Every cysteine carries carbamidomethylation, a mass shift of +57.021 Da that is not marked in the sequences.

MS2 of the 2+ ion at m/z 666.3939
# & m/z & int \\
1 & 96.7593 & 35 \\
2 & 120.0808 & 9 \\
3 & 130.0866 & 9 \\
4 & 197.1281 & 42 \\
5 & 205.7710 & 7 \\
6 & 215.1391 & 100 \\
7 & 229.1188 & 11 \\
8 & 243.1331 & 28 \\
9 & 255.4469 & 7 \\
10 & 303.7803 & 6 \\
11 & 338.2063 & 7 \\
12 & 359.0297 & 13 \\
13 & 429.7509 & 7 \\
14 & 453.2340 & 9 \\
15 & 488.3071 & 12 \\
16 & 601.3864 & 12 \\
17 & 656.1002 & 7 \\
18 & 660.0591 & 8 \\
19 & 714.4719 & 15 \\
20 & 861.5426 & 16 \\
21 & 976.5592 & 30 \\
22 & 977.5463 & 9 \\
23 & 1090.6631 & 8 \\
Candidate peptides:
1. EILDFIIDLIK: 0.99
PTMs: none; Formula: C64H106N12O18; Bonds covered: 6 of 10; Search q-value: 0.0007; Source protein: Transcription initiation factor TFIID subunit 2 (TRIADDRAFT_27954, B3S247); Order not shown by the fragments: E1-I2, D8-K11
Annotated peaks:
215.1391  a2
976.5592  y8
243.1331  b2
861.5426  y7
714.4719  y6
488.3071  y4
601.3864  y5
229.1188  internal LD
120.0808  F immonium
453.2340  b4-H2O
130.0866  y1-NH3
338.2063  b3-H2O

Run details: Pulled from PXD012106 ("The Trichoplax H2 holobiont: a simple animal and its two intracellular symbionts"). Sampled organism(s): Trichoplax sp. H2. The proteins were cleaved with trypsin. Precursors were fragmented using HCD; instrument: Q Exactive.